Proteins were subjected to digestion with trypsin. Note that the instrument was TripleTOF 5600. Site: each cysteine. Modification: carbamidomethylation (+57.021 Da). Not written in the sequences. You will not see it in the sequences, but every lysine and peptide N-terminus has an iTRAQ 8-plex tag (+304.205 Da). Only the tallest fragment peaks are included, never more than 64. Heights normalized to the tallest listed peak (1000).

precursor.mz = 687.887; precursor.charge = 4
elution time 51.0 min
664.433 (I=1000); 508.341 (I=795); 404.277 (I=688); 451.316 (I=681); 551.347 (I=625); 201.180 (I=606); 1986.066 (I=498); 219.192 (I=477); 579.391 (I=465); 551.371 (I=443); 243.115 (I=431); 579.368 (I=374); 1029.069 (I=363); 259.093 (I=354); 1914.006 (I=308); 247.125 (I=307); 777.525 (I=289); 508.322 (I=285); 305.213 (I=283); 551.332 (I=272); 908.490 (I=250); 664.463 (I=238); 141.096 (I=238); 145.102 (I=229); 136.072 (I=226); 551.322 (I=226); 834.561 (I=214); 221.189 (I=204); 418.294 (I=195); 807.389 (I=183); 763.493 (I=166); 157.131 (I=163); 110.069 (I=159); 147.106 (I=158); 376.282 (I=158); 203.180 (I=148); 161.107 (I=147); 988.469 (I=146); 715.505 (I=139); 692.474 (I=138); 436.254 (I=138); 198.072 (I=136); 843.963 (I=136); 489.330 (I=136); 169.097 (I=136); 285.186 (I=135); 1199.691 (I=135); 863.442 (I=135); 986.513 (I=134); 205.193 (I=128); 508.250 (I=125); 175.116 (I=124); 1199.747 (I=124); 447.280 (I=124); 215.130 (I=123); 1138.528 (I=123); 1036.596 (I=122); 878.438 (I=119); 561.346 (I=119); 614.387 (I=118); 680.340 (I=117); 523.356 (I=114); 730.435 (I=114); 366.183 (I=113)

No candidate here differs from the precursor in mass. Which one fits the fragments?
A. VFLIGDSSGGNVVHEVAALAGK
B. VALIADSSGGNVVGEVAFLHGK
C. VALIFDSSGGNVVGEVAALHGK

(A)
Series b and y, matched ions: 16 for A, 4 for B and 3 for C.

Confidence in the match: high
Peaks accounted for:
110.069  Imm-H
305.213  tag ion
376.282  a1
404.277  b1
451.316  y1
508.341  y2
523.356  a2
551.347  b2
579.368  y3
664.433  b3
692.474  y4
763.493  y5
777.525  b4
843.963  b14^2
908.490  b15^2
986.513  y18^2
1029.069  b18^2
1036.596  b7
1199.691  y9
1986.066  b17